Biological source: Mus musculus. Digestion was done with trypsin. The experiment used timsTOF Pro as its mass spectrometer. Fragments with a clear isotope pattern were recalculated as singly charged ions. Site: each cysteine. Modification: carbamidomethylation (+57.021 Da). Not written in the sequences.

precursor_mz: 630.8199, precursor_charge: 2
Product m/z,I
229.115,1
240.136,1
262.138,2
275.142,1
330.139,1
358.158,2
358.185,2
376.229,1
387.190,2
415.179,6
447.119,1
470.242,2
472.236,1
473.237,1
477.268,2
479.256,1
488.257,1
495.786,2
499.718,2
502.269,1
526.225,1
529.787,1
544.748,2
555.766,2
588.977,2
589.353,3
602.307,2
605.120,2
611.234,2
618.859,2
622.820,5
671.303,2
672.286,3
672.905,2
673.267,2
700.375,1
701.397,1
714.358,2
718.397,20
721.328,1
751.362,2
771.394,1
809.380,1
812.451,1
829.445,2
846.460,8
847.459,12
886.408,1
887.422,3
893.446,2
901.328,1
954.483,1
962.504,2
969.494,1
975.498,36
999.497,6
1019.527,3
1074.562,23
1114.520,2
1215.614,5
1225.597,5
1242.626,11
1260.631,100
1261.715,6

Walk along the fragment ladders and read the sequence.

A neutral mass of 1259.625 Da follows from the precursor at m/z 630.8199 with charge 2+.

The y series is read from the C-terminus and starts from water plus a proton (19.018):
y2 262.138: +243.120 = possibly D + K, or G + W, or R + S (order not shown)
y 589.353: +327.215 = unidentified residues
y 718.397: +129.044 = E
y 846.460: +128.063 = Q
y 975.498: +129.038 = E
y 1074.562: +99.064 = V
Last y -> MH+ (whole peptide): 186.07 = possibly W, or A + D, or E + G (order not shown)

Start at 1.007 (a proton) and follow the b series from the N-terminus:
b 415.179: +414.172 = unidentified residues
b 672.286: +257.107 = possibly A + W, or E + Q (order not shown)
b 886.408: +214.122 = possibly L/I + T (order not shown)
b 999.497: +113.089 = L/I
b 1114.520: +115.023 = D
The whole peptide (MH+ - H2O) lies 128.10 above the last b ion, matching K

So far the sequence reads (186.07 Da)VEQE(214.122 Da)LDK, with masses in place of the unread parts. Read L as L or I.

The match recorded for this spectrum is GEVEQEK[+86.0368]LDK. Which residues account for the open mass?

186.07 Da is GE, whose residues add up to 186.064.
214.122 Da is K[+86.0368], whose residues add up to 214.132.
Whole peptide: calculated 1259.625 Da, measured 1259.625.

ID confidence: highly likely
Fragment annotation:
y2	262.138
int. EVE	358.158
a4	387.190
b4	415.179
int. QEK[+86.0368]	472.236
y7-18^2	479.256
y7^2	488.257
y4	589.353
y9^2	602.307
b6	672.286
y5-18	700.375
y5	718.397
y6-17	829.445
y6	846.460
b7	886.408
y7	975.498
b8	999.497
y8	1074.562
b9	1114.520
prec	1260.631